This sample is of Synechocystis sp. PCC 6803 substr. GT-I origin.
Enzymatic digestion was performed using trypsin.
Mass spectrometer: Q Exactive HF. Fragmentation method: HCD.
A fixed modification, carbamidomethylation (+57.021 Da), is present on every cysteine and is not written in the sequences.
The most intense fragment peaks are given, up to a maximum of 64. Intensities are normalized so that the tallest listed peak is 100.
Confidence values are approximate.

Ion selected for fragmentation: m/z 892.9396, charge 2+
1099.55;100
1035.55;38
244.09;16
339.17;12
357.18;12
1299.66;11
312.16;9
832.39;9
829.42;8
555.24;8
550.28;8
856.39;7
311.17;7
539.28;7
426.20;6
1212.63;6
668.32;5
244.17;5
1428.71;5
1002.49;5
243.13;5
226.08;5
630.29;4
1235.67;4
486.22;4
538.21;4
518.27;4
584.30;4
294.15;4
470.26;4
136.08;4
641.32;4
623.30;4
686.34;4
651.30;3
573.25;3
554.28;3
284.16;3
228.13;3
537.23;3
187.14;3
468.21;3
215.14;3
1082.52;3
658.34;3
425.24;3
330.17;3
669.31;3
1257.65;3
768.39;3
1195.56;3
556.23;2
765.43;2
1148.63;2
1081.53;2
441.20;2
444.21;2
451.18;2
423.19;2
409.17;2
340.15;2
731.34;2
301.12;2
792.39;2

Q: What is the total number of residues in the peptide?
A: It has 16 residues.

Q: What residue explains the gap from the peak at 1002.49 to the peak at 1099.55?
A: The gap equals 97.06 and corresponds to proline (P), which has a residue mass of 97.05.

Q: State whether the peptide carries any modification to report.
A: Yes; oxidation on M11.

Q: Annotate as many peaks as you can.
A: 244.17 is y2, 470.26 is y4, 584.30 is y5, 731.34 is y6, 832.39 is y7, 1002.49 is y9, 1099.55 is y10, 550.28 is y10²⁺, 1212.63 is y11, 1299.66 is y12, 1428.71 is y13, 244.09 is b2, 357.18 is b3, 486.22 is b4, 573.25 is b5, 686.34 is b6, 768.39 is y7-CH4SO, 1035.55 is y10-CH4SO, 1081.53 is y10-H2O, 1082.52 is y10-NH3, 518.27 is y10-CH4SO²⁺, 1148.63 is y11-CH4SO, 1235.67 is y12-CH4SO, 226.08 is b2-H2O, 339.17 is b3-H2O, 340.15 is b3-NH3, 468.21 is b4-H2O, 555.24 is b5-H2O, 556.23 is b5-NH3, 668.32 is b6-H2O, 669.31 is b6-NH3, 658.34 is a6, 187.14 is internal IT-CO, 215.14 is internal IT, 228.13 is internal NL, 243.13 is internal LE, 312.16 is internal LES-H2O, 330.17 is internal LES, 444.21 is internal NLES, 630.29 is internal PGITM[+15.9949]N

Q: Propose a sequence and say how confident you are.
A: ENLESLPGITM[+15.9949]NPEPK (prob. 99%)